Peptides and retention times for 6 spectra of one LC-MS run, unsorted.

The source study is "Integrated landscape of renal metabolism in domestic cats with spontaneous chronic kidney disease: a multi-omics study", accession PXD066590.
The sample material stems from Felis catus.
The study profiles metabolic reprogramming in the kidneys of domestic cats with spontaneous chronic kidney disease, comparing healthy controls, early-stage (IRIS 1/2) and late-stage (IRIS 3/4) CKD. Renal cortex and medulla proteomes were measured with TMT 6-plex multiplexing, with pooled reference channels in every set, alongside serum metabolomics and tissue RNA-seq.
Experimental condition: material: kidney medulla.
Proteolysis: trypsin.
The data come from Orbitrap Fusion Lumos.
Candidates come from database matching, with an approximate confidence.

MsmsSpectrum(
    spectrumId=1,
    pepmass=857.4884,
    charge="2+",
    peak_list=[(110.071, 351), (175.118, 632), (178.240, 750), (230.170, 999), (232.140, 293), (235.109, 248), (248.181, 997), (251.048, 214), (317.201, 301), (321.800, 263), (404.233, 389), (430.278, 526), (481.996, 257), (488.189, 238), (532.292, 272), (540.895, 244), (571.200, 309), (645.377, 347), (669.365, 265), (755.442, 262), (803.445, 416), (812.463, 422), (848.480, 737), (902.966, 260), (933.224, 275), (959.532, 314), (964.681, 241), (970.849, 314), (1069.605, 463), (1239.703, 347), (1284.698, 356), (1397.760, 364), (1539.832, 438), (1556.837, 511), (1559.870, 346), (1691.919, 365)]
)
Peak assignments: 230.17: intact tag, 848.48: precursor-H2O²⁺, 175.12: y1, 430.28: y4, 1069.61: y11, 812.46: y8, 803.45: b7, 404.23: b2, 1397.76: y15, 1284.70: b12, 645.38: b5, 1239.70: y13, 959.53: b9, 317.20: b1, 532.29: b4, 755.44: y7
Peptide: (tmt)-SSAGLGTVGPVEAAIR
How sure: 0.99
Recorded at 89.4 min

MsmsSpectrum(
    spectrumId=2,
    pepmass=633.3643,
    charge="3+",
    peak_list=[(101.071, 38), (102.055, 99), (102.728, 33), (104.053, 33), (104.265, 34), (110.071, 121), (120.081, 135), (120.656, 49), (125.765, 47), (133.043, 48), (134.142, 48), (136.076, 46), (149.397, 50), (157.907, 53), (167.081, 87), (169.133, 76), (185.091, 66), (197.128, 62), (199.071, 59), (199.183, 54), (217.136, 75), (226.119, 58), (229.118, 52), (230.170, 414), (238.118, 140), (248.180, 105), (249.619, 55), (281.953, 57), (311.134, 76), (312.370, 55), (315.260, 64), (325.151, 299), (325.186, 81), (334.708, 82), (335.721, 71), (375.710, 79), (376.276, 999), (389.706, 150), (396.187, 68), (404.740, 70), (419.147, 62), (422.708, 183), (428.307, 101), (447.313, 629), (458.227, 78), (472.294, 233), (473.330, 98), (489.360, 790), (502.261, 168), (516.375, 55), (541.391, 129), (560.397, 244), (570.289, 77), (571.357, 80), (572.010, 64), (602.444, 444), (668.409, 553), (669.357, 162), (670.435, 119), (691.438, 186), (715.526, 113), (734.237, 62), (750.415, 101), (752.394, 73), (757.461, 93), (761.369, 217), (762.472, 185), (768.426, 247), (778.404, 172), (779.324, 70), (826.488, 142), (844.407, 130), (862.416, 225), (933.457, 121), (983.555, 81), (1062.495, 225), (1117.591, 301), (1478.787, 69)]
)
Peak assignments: 668.41: y6, 230.17: intact tag, 1117.59: b9, 826.49: b6-H2O, 541.39: b3, 670.44: b4, 428.31: b2, 102.06: imm(E), 757.46: b5, 334.71: y6²⁺, 983.56: y9, 571.36: y5
Peptide: (tmt)-VVLESSASDIPVLSPR
How sure: 0.99
Recorded at 130.0 min

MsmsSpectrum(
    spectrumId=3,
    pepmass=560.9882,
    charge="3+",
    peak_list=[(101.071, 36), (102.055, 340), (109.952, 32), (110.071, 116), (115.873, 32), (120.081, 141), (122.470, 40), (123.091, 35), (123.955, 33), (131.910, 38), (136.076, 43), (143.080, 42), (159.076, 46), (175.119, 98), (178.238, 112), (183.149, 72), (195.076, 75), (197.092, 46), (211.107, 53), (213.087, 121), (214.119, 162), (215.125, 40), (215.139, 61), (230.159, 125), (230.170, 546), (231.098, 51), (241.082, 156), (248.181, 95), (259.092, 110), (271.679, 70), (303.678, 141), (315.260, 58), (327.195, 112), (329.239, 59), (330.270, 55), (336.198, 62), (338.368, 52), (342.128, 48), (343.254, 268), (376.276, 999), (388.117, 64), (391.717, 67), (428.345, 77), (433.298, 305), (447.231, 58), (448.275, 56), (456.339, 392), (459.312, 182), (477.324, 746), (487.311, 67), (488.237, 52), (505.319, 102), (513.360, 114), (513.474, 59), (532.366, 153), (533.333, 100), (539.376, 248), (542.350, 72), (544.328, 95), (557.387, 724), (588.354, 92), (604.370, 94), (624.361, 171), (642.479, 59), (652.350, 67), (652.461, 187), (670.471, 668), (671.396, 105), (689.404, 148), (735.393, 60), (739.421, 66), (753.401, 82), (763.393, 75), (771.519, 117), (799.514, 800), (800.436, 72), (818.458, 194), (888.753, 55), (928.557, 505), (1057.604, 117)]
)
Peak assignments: 376.28: y1, 799.51: b5, 477.32: y2, 557.39: b3, 670.47: b4, 230.17: intact tag, 928.56: b6, 456.34: b2, 102.06: imm(E), 343.25: b1, 539.38: b3-H2O, 652.46: b4-H2O, 459.31: y2-H2O, 624.36: y3, 241.08: EE-H2O internal, 689.40: y4-CH4SO, 303.68: y3-H2O²⁺, 230.16: y2-H2O²⁺, 771.52: a5, 1057.60: b7, 259.09: EE internal, 753.40: y4, 428.35: a2, 215.14: IT internal, 735.39: y4-H2O, 642.48: a4, 315.26: a1, 231.10: EE-CO internal
Peptide: (tmt)-LITLEEEM(ox)TK(tmt)
How sure: 0.99
Recorded at 116.3 min

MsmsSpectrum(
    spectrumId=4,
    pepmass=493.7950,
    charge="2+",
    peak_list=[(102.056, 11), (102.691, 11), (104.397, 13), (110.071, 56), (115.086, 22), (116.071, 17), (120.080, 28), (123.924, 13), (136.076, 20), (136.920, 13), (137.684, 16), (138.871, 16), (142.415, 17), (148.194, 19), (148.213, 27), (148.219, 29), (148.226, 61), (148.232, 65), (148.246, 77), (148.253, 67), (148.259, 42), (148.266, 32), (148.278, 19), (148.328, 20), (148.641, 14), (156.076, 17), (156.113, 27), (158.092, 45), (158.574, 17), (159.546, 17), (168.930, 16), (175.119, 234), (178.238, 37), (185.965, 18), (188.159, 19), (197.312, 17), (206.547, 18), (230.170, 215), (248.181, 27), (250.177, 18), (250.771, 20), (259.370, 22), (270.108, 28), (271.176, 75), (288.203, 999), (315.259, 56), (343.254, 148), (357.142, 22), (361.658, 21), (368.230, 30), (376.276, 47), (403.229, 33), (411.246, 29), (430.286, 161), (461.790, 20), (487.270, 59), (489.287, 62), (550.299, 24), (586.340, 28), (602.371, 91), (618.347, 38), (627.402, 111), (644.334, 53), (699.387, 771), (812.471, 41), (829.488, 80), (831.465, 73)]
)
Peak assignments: 288.20: y2, 699.39: b5, 175.12: y1, 230.17: intact tag, 430.29: b2, 343.25: b1, 271.18: y2-NH3, 315.26: a1, 644.33: y6, 158.09: y1-NH3, 812.47: b6, 403.23: y3, 270.11: PGD internal, 357.14: SPGD internal
Peptide: (tmt)-LSPGDIR
How sure: 0.85
Recorded at 35.0 min

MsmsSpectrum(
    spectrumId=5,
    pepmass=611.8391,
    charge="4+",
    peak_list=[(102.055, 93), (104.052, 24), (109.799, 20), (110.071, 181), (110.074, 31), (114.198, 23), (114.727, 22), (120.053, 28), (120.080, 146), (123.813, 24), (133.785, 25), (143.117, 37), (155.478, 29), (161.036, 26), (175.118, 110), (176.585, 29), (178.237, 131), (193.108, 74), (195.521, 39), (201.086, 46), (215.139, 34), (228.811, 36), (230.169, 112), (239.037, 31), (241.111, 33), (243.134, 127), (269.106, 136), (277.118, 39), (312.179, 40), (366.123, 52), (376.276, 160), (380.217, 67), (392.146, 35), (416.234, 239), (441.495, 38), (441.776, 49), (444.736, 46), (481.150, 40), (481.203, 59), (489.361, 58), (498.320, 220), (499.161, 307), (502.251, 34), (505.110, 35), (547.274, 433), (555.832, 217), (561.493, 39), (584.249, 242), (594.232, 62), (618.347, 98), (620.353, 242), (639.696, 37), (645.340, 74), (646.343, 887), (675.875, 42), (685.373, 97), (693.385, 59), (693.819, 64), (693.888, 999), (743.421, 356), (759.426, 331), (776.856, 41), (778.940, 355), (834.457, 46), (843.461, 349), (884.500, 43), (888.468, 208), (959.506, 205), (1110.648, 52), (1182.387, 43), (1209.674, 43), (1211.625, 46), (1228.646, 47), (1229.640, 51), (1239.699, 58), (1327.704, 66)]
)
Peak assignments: 693.89: y9²⁺, 646.34: b4, 547.27: b3, 743.42: y10²⁺, 778.94: y11²⁺, 843.46: y12²⁺, 759.43: b5, 620.35: y8²⁺, 416.23: b2, 498.32: y6²⁺, 555.83: y7²⁺, 888.47: b6, 959.51: b7, 110.07: imm(H), 120.08: imm(F), 243.13: IE internal, 230.17: intact tag, 175.12: y1, 618.35: a4, 685.37: y9-NH3²⁺, 102.06: imm(E), 1239.70: y8, 1110.65: y7, 441.78: y5²⁺, 834.46: y12-H2O²⁺, 201.09: EA internal, 312.18: y2, 277.12: FE internal, 392.15: FED internal, 215.14: IE-CO internal, 104.05: imm(M)
Peptide: (tmt)-ADMVIEAVFEDLNVK(tmt)HR
How sure: 0.99
Recorded at 151.0 min

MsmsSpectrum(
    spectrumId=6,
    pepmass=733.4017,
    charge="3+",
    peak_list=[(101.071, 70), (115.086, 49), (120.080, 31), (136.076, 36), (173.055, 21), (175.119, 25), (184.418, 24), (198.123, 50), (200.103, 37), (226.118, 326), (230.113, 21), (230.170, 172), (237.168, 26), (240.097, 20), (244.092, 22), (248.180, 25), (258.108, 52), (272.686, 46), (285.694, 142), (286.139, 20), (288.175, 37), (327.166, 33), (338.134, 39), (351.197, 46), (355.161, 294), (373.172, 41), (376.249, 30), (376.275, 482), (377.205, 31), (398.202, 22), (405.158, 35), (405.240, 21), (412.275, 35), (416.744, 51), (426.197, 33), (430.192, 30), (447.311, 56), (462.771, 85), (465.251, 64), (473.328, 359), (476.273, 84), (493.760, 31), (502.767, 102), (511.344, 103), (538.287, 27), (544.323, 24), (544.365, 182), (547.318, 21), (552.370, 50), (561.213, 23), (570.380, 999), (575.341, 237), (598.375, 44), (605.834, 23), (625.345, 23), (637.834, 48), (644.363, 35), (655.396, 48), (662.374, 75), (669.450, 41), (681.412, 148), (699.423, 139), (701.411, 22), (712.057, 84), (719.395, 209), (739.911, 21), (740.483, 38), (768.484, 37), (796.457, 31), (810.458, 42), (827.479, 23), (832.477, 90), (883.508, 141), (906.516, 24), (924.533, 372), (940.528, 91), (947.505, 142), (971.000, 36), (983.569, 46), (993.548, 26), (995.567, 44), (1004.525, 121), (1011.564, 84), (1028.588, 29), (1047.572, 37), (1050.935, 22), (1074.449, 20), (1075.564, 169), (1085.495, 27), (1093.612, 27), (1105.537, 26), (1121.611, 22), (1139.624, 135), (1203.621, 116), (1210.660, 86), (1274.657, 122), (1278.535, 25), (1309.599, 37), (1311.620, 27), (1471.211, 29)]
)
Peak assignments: 570.38: y3, 376.28: y1, 924.53: y6, 473.33: y2, 226.12: PQ internal, 355.16: PQE internal, 575.34: b3, 719.40: b5, 230.17: intact tag, 1075.56: b9, 681.41: y4-H2O, 947.51: b7, 285.69: y3²⁺, 883.51: b7-CH4SO, 699.42: y4, 1139.62: b10-CH4SO, 1274.66: b11, 1004.53: b8, 1203.62: b10, 511.34: b3-CH4SO, 940.53: b8-CH4SO, 832.48: b6, 1210.66: b11-CH4SO, 462.77: y6²⁺, 1011.56: b9-CH4SO, 476.27: b2, 662.37: b4, 101.07: imm(Q), 258.11: QE internal, 198.12: PQ-CO internal, 552.37: y3-H2O, 655.40: b5-CH4SO, 598.38: b4-CH4SO, 995.57: y7, 810.46: y5-NH3, 373.17: SGLD internal, 768.48: b6-CH4SO, 1047.57: a9, 200.10: AQ internal, 412.28: b2-CH4SO, 644.36: b4-H2O, 426.20: APQE internal, 377.21: b1, 237.17: y2²⁺, 906.52: y6-H2O, 827.48: y5, 244.09: DGA internal, 405.24: y5-H2O²⁺, 173.06: DG internal, 230.11: QE-CO internal, 240.10: QE-H2O internal, 286.14: GLD internal
Peptide: (tmt)-M(ox)VVSGLDGAQAPQEPPK(tmt)
How sure: 0.99
Recorded at 77.0 min